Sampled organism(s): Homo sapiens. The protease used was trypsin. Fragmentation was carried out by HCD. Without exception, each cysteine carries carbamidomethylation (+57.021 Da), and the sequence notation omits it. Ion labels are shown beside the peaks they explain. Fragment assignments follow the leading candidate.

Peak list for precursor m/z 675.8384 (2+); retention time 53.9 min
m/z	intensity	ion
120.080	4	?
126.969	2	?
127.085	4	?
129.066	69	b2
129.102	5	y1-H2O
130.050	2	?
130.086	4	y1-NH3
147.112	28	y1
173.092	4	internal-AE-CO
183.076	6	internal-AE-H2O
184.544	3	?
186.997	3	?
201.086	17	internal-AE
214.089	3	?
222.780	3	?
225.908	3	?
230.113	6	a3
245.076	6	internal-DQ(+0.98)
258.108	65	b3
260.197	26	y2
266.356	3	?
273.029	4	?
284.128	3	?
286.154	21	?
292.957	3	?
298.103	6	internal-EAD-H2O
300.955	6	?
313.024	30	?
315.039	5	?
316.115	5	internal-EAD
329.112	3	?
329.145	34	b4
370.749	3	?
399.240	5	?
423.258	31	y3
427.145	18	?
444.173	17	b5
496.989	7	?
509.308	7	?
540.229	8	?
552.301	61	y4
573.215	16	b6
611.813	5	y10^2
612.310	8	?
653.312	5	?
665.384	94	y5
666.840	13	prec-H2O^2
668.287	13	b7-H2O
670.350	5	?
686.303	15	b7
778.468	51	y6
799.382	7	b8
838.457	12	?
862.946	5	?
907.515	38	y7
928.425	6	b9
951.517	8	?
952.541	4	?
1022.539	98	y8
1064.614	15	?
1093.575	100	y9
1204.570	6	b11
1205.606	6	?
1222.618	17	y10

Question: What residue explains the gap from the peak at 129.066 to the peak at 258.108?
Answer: The interval measures 129.042 and matches glutamate (E), residue mass 129.043.

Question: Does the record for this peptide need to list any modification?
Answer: Yes, the peptide has deamidation on Q6.

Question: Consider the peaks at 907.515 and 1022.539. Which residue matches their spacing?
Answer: For a gap of 115.024, the match is aspartate (D), with residue mass 115.027.

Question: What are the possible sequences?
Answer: GAEADQ(+0.98)IIEYLK (99%)

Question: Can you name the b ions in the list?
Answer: b2, b3, b4, b5, b6, b7, b8, b9 and b11.

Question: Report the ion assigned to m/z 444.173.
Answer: That's b5 at m/z 444.173, in other words the first 5 residues (GAEAD), charge 1+.